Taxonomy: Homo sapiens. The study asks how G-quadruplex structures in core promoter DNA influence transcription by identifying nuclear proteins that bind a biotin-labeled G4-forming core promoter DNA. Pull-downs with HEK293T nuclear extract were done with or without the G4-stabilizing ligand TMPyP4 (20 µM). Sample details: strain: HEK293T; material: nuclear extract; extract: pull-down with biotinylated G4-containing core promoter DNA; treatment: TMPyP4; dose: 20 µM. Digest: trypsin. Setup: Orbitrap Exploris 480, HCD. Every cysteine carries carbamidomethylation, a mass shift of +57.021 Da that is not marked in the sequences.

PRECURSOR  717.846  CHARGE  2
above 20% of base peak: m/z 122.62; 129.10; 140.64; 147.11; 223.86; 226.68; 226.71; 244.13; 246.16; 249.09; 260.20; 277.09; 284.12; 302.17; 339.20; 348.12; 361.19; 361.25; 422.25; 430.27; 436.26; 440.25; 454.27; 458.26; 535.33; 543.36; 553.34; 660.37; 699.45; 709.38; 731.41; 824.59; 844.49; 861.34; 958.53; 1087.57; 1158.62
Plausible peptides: {"M(+15.99)EAENLASVIDAR": "99%"}
Elemental formula: C58H99N17O23S; Calculated mass: 1433.6820 Da; Explained intensity: 41%; Bond coverage: 8 of 12; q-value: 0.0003; Species: Homo sapiens; Precursor neutral mass: 1433.677 Da; Stretches of unproven order: M1-E2, S8-I10, A12-R13
Explained peaks:
246.16: y2
361.19: y3
660.37: y6
731.41: y7
844.49: y8
958.53: y9
1087.57: y10
1158.62: y11
277.09: b2
348.12: b3
284.12: b3-CH4SO
249.09: a2